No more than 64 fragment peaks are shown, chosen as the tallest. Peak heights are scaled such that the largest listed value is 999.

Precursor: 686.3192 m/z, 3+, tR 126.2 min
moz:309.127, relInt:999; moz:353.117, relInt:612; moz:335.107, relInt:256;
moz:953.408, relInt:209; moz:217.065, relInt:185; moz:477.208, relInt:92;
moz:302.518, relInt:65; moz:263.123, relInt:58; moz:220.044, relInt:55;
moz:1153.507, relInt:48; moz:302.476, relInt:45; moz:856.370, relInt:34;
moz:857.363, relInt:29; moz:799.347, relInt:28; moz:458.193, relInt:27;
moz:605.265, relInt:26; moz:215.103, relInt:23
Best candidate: DVQDFWISLPGTLC[Cysteinyl]SEK
Estimated probability: 35%
Runners-up: anything else 65%
Labelled peaks:
moz:309.127, relInt:999, label:?; moz:353.117, relInt:612, label:?; moz:335.107, relInt:256, label:?;
moz:953.408, relInt:209, label:y(8)+; moz:217.065, relInt:185, label:?; moz:477.208, relInt:92, label:y(8)++;
moz:302.518, relInt:65, label:?; moz:263.123, relInt:58, label:?; moz:220.044, relInt:55, label:?;
moz:1153.507, relInt:48, label:y(10)+; moz:302.476, relInt:45, label:?; moz:856.370, relInt:34, label:y(7)+;
moz:857.363, relInt:29, label:?; moz:799.347, relInt:28, label:y(6)+; moz:458.193, relInt:27, label:b(4)+;
moz:605.265, relInt:26, label:b(5)+; moz:215.103, relInt:23, label:b(2)+

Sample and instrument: Origin (species): Homo sapiens. Sample details: method: label-free LC-MS/MS, Q Exactive HF-X. Proteins were proteolysed with trypsin. Precursors were fragmented using HCD.